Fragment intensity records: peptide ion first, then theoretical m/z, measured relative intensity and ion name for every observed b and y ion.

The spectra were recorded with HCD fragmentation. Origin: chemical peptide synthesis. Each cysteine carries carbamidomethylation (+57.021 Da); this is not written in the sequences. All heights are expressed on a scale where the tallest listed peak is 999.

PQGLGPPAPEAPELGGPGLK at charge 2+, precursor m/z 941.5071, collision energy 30
147.113 43 y1+
226.119 300 b2+
260.197 30 y2+
283.140 486 b3+
317.218 10 y3+
396.224 377 b4+
414.271 164 y4+
453.246 177 b5+
471.293 122 y5+
528.314 196 y6+
550.298 92 b6+
582.817 48 y12++
618.335 10 y13++
641.398 127 y7+
647.351 26 b7+
666.862 43 y14++
715.388 999 y15++
718.388 359 b8+
743.899 117 y16++
770.441 13 y8+
800.441 16 y17++
815.441 9 b9+
828.951 44 y18++
867.493 363 y9+
892.981 25 y19++
938.531 188 y10+
944.484 55 b10+
1015.521 97 b11+
1067.573 31 y11+
1164.626 867 y12+
1235.663 103 y13+
1241.616 33 b13+
1332.716 307 y14+
1354.700 38 b14+
1411.722 39 b15+
1429.769 526 y15+
1468.743 70 b16+
1486.790 461 y16+
1599.874 35 y17+
1622.817 9 b18+
1656.896 79 y18+

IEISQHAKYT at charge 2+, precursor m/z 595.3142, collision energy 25
120.066 123 y1+
243.134 882 b2+
283.129 345 y2+
356.218 90 b3+
411.224 118 y3+
417.709 54 y7++
443.250 55 b4+
454.253 199 b8++
474.251 512 y8++
482.261 136 y4+
535.785 999 b9++
538.772 294 y9++
619.320 169 y5+
708.367 103 b6+
747.378 57 y6+
779.405 212 b7+
834.410 417 y7+
907.500 463 b8+
947.495 655 y8+
1076.537 184 y9+

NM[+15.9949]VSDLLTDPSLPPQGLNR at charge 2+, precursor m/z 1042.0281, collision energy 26
175.119 13 y1+
262.086 96 b2+
289.162 10 y2+
361.154 80 b3+
448.186 38 b4+
459.267 42 y4+
563.213 58 b5+
676.297 101 b6+
684.379 47 y6+
781.432 999 y7+
789.381 139 b7+
890.429 57 b8+
894.516 40 y8+
981.548 15 y9+
1005.456 189 b9+
1078.600 533 y10+
1189.541 14 b11+
1193.627 119 y11+
1294.675 198 y12+
1302.625 147 b12+
1407.759 90 y13+
1520.843 16 y14+

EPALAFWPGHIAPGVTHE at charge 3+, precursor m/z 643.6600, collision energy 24
148.060 122 y1+
227.103 16 b2+
285.119 39 y2+
298.140 18 b3+
320.158 57 y6++
386.167 31 y3+
411.224 37 b4+
480.749 41 y9++
482.261 26 b5+
509.259 24 y10++
542.257 14 y5+
553.775 15 b10++
557.786 824 y11++
610.317 24 b11++
629.329 33 b6+
639.310 259 y6+
645.835 26 b12++
650.825 747 y12++
710.347 88 y7+
724.359 967 y13++
759.878 999 y14++
816.420 105 y15++
823.431 48 y8+
851.939 153 y16++
900.465 13 y17++
1017.511 7 y10+
1114.564 48 y11+

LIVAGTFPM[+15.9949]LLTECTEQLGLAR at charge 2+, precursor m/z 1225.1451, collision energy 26
175.119 87 y1+
227.175 153 b2+
246.156 97 y2+
326.244 159 b3+
359.240 24 y3+
397.281 41 b4+
416.262 241 y4+
529.346 95 y5+
555.350 141 b6+
657.404 138 y6+
702.419 218 b7+
786.447 39 y7+
874.440 578 y15++
887.495 83 y8+
946.507 37 b9+
947.974 232 y16++
1027.008 88 y18++
1047.525 184 y9+
1059.591 35 b10+
1062.527 128 y19++
1112.061 95 y20++
1172.675 40 b11+
1176.568 191 y10+
1277.615 471 y11+
1390.699 196 y12+
1503.784 97 y13+
1747.872 999 y15+
1894.940 118 y16+

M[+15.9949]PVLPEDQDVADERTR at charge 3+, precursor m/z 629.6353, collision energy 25
245.095 96 b2+
281.159 54 y4++
344.164 159 b3+
423.725 59 y7++
457.248 146 b4+
545.268 70 y9++
561.310 11 y4+
602.781 27 y10++
667.303 47 y11++
715.829 999 y12++
772.371 353 y13++
821.905 170 y14++
870.432 113 y15++
1041.456 8 b9+

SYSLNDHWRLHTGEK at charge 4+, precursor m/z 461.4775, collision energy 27
147.113 37 y1+
251.103 79 b2+
276.155 2 y2+
333.177 12 y3+
338.135 6 b3+
388.540 21 y9+++
420.738 17 y7++
426.883 3 y10+++
434.225 26 y4+
464.897 57 y11+++
502.592 108 y12+++
513.778 59 y8++
531.602 999 y13+++
571.283 12 y5+
582.307 105 y9++
585.957 64 y14+++
639.821 68 y10++
684.367 7 y6+
696.842 440 y11++
753.384 59 y12++
796.900 48 y13++
840.469 3 y7+
1026.548 5 y8+

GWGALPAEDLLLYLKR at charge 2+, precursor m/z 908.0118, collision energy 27
175.119 30 y1+
244.108 30 b2+
301.130 96 b3+
303.214 18 y2+
372.167 242 b4+
416.298 21 y3+
485.251 205 b5+
579.361 45 y4+
582.303 33 b6+
653.341 19 b7+
665.890 364 y11++
692.445 36 y5+
722.432 118 y12++
757.951 13 y13++
786.461 86 y14++
805.529 16 y6+
918.614 31 y7+
1033.641 38 y8+
1162.683 35 y9+
1233.720 55 y10+
1236.662 13 b12+
1330.773 999 y11+
1443.857 59 y12+
1571.916 24 y14+
1640.905 11 b15+

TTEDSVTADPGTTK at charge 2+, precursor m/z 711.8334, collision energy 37
147.113 19 y1+
203.103 129 b2+
248.160 61 y2+
332.145 8 b3+
349.208 44 y3+
406.230 38 y4+
447.172 19 b4+
503.282 999 y5+
534.204 15 b5+
618.309 62 y6+
633.273 3 b6+
689.346 56 y7+
790.394 165 y8+
889.463 43 y9+
976.495 46 y10+
1091.521 44 y11+
1220.564 21 y12+

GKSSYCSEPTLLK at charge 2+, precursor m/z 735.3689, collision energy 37
147.113 456 y1+
186.124 765 b2+
260.197 386 y2+
273.156 214 b3+
360.188 83 b4+
373.281 153 y3+
474.247 21 y8++
474.329 81 y4+
523.251 60 b5+
571.381 999 y5+
683.282 43 b6+
700.424 70 y6+
770.314 32 b7+
787.456 209 y7+
899.356 181 b8+
947.487 263 y8+
1097.457 104 b10+
1110.550 134 y9+
1197.582 126 y10+
1210.541 74 b11+
1284.614 198 y11+

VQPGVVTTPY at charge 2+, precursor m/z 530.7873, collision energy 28
182.081 185 y1+
228.134 193 b2+
279.134 999 y2+
380.182 77 y3+
382.208 16 b4+
481.277 55 b5+
580.345 42 b6+
681.393 17 b7+
782.441 59 b8+
833.440 105 y8+

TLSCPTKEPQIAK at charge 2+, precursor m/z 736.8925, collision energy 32
147.113 237 y1+
215.139 550 b2+
218.150 406 y2+
302.171 161 b3+
331.234 147 y3+
462.202 49 b4+
506.295 367 y9++
507.750 25 b9++
556.345 688 y5+
571.779 77 b10++
586.311 264 y10++
628.321 46 b11++
629.827 410 y11++
686.369 70 y12++
788.397 54 b7+
813.483 104 y7+
914.531 117 y8+
917.440 299 b8+
1011.583 999 y9+
1142.551 188 b10+
1171.614 110 y10+
1255.635 71 b11+
1258.646 294 y11+
1326.672 51 b12+

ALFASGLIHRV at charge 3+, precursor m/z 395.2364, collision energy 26
185.128 339 b2+
206.127 18 y3++
262.669 49 y4++
274.187 138 y2+
319.211 33 y5++
332.197 38 b3+
347.722 158 y6++
391.238 618 y7++
411.246 475 y3+
426.756 569 y8++
500.290 635 y9++
524.330 567 y4+
556.832 35 y10++
637.414 118 y5+
694.436 366 y6+
781.468 999 y7+
852.505 277 y8+

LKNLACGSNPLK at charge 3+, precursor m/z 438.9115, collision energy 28
147.113 186 y1+
179.128 17 y3++
235.160 14 b4++
236.150 6 y4++
242.186 110 b2+
260.197 60 y2+
270.679 32 b5++
279.666 6 y5++
350.694 17 b6++
356.229 133 b3+
357.250 561 y3+
388.192 283 y7++
422.721 4 b8++
423.711 25 y8++
469.313 210 b4+
471.293 150 y4+
479.742 22 b9++
480.253 18 y9++
528.269 7 b10++
537.274 4 y10++
540.350 200 b5+
558.325 184 y5+
584.811 5 b11++
601.322 483 y11++
615.346 999 y6+
700.381 19 b6+
775.377 750 y7+
844.435 13 b8+
846.414 115 y8+
958.477 37 b9+
959.498 41 y9+
1055.530 12 b10+
1073.541 39 y10+